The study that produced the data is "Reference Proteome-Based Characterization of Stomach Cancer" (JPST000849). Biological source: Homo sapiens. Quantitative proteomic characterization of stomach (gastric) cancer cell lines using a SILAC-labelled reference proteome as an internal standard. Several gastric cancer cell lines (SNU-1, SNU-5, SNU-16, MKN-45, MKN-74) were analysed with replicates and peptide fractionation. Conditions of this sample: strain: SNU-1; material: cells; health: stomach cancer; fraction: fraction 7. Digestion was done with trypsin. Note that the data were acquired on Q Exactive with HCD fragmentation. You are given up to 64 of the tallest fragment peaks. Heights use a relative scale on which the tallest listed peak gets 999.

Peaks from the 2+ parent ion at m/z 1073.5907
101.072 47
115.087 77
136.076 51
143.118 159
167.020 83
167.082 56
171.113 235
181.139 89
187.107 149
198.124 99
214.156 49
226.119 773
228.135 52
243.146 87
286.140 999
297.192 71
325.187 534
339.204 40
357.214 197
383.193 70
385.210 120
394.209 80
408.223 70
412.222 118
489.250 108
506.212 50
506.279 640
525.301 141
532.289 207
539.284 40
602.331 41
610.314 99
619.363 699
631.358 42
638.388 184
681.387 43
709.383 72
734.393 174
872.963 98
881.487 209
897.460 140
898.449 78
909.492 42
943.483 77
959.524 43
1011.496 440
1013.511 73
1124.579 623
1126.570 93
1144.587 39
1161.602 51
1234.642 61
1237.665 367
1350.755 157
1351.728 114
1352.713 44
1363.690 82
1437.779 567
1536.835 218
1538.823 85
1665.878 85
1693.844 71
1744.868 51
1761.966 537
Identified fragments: [(101.072, "Imm-Q"), (136.076, "Imm-Y"), (143.118, "a2"), (171.113, "b2"), (181.139, "y1"), (187.107, "int(VS)"), (198.124, "int(PQ-CO)"), (226.119, "int(PQ)"), (228.135, "int(QV)"), (286.140, "b3"), (325.187, "int(VPQ)"), (357.214, "a4"), (385.210, "b4"), (412.222, "int(PQVS)"), (489.250, "y4-NH3"), (506.279, "y4"), (525.301, "int(PQVSL)"), (602.331, "y5-NH3"), (610.314, "b6"), (619.363, "y5"), (638.388, "int(PQVSLI)"), (709.383, "b7"), (734.393, "y6"), (872.963, "y15-NH3++"), (881.487, "y15++"), (897.460, "y7"), (1011.496, "y8"), (1124.579, "y9"), (1237.665, "y10"), (1350.755, "y11"), (1437.779, "y12"), (1536.835, "y13"), (1761.966, "y15")]
Likeliest peptide: GLDVPQVSLIINYDLPNNR(+6.02) [0.90]
PTMs: a heavy SILAC label on R19
Formula: C89[13C]6H154N26O30
Theoretical neutral mass: 2145.1525 Da
Precursor mass error: +6.7 ppm
Backbone bonds with an ion: 14 of 18
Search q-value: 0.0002
Source protein: Eukaryotic initiation factor 4A-III (EIF4A3, P38919)
Species: Homo sapiens
Neutral mass: 2145.167 Da
Residues the ladder does not order: G1-L2, P5-Q6, P16-N18